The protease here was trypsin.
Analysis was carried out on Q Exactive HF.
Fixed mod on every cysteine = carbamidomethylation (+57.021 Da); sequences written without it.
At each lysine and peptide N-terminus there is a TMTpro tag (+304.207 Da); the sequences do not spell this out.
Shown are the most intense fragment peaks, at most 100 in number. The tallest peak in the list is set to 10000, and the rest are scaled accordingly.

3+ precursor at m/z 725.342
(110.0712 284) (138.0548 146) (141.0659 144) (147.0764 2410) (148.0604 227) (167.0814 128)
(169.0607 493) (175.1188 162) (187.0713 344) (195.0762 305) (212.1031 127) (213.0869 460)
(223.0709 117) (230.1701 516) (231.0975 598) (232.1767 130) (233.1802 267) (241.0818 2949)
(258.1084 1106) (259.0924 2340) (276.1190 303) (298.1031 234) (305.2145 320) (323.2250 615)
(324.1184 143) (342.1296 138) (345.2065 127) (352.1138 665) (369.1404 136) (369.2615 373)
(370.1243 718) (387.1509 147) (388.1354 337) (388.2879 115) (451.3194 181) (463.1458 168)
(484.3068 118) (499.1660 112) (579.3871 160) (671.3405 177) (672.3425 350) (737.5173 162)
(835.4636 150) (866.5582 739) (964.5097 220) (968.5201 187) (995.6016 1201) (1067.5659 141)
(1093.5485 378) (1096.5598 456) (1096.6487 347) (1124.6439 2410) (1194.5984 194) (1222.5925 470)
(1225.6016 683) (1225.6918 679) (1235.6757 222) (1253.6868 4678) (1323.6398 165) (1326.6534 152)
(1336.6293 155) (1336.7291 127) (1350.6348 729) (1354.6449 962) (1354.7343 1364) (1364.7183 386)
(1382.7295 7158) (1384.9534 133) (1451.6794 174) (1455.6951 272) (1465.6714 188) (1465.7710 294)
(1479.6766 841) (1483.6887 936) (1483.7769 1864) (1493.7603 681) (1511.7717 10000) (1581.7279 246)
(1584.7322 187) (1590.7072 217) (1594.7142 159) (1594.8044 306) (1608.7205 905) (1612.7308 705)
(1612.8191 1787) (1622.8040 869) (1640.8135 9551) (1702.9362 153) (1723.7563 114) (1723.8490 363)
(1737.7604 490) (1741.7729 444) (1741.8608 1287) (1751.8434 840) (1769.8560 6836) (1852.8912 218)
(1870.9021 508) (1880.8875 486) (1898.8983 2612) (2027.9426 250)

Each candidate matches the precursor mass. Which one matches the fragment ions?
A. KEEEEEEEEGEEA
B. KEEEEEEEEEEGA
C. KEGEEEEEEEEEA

Option B, KEEEEEEEEEEGA. Tally of matched b and y ions: 10 for A, 14 for B and 3 for C.

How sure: 0.99
Identified fragments: y2+ = 147.0764, int. EG-H2O = 169.0607, int. EG = 187.0713, int. EE-CO = 231.0975, int. EE-H2O = 241.0818, y3-H2O+ = 258.1084, int. EE = 259.0924, y3+ = 276.1190, intact tag = 305.2145, b1++ = 369.2615, int. EEE-H2O = 370.1243, y4-H2O+ = 387.1509, int. EEE = 388.1354, b1+ = 737.5173, b2+ = 866.5582, b3+ = 995.6016, a4+ = 1096.6487, b4+ = 1124.6439, a5+ = 1225.6918, b5-H2O+ = 1235.6757, b5+ = 1253.6868, a6+ = 1354.7343, b6-H2O+ = 1364.7183, b6+ = 1382.7295, a7+ = 1483.7769, b7-H2O+ = 1493.7603, b7+ = 1511.7717, a8+ = 1612.8191, b8-H2O+ = 1622.8040, b8+ = 1640.8135, a9+ = 1741.8608, b9-H2O+ = 1751.8434, b9+ = 1769.8560, a10+ = 1870.9021, b10-H2O+ = 1880.8875, b10+ = 1898.8983, b11+ = 2027.9426